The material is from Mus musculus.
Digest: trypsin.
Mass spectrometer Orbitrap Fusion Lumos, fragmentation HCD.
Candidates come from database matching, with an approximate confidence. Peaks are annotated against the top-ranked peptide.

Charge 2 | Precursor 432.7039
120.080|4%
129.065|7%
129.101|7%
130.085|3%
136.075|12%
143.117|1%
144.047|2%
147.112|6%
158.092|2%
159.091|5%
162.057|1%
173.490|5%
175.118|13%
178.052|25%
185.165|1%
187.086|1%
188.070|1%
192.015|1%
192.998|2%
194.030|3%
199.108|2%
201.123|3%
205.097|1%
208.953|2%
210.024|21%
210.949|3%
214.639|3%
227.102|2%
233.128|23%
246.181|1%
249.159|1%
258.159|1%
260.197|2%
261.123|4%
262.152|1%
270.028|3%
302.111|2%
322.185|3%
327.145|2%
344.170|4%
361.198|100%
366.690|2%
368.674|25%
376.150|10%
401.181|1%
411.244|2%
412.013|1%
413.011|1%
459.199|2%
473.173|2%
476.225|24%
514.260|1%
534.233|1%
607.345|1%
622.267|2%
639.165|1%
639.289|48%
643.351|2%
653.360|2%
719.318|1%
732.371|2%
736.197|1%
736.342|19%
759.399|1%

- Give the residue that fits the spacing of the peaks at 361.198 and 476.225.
  The distance between the peaks is 115.027, which fits the residue mass of aspartate (D), 115.027.

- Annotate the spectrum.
  - 175.118: y1
- 361.198: y2
- 476.225: y3
- 639.289: y4
- 736.342: y5
- 368.674: y5^2
- 129.065: b2
- 158.092: y1-NH3
- 344.170: y2-NH3
- 459.199: y3-NH3
- 622.267: y4-NH3
- 719.318: y5-NH3
- 233.128: internal-PY-CO
- 261.123: internal-PY
- 302.111: internal-DW
- 376.150: internal-PYD
- 136.075: immonium Y
- 159.091: immonium W

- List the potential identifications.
  GAPYDWR 0.99

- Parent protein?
  Lysosomal phospholipase A and acyltransferase (Pla2g15, Q8VEB4), residues 158 to 164.

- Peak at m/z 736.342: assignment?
  What appears at m/z 736.342 is y5, namely the last 5 residues (PYDWR), charge 1+.

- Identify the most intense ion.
  The ion observed at m/z 361.198 is y2. It represents the last 2 residues (WR), charge 1+.